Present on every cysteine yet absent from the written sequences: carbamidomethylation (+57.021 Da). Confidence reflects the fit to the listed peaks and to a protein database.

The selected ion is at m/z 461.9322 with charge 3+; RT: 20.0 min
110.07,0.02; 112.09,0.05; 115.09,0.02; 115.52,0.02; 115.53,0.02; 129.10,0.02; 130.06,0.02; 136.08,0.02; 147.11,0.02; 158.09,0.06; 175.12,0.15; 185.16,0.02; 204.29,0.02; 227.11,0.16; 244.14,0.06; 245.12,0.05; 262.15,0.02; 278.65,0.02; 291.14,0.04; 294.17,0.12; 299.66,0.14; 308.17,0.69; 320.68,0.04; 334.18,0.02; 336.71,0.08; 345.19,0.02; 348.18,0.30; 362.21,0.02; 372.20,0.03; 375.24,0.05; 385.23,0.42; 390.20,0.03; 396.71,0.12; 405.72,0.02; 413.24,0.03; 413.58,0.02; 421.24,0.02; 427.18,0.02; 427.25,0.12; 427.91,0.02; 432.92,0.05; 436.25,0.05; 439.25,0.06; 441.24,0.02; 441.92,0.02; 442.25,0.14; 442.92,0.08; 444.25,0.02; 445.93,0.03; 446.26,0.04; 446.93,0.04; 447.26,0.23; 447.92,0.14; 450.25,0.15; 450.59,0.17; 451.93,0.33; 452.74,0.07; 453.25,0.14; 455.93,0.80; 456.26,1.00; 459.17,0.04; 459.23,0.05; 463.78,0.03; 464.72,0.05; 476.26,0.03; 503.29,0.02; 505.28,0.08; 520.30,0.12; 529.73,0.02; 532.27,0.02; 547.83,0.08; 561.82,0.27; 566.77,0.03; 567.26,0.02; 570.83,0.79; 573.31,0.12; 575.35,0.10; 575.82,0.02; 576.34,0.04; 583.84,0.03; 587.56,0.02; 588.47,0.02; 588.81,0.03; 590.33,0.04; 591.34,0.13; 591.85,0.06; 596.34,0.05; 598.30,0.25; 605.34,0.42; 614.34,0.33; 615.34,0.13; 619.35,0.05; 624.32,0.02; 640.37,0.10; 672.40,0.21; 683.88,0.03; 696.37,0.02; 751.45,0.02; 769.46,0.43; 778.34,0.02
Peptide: SRTNRPPLSLSR, probability 0.99
Mods: none; Molecular formula: C57H102N22O18; Precursor mass error: +0.4 ppm
Assigned peaks:
- imm R-NH3, 112.09
- y1-NH3, 158.09
- y1, 175.12
- b2-NH3, 227.11
- b2, 244.14
- y2-NH3, 245.12
- y2, 262.15
- b5-NH3++, 299.66
- b5++, 308.17
- y6++, 336.71
- b3, 345.19
- b6-NH3++, 348.18
- internal-RTN, 372.20
- y3, 375.24
- y7++, 385.23
- b7-NH3++, 396.71
- y11+++, 432.92
- y4-H2O, 444.25
- b8-NH3++, 453.25
- parent-H2O+++, 455.93
- parent-NH3+++, 456.26
- b4, 459.23
- b9++, 505.28
- y9++, 520.30
- b10++, 561.82
- y10++, 570.83
- y5, 575.35
- b11-H2O++, 596.34
- b5-NH3, 598.30
- b11++, 605.34
- b5, 615.34
- y11-NH3++, 640.37
- y6, 672.40
- y7-H2O, 751.45
- y7, 769.46

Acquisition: Conditions of this sample: run type: standard. The technique used to fragment the peptides was HCD. These are synthetic peptides, not a digest.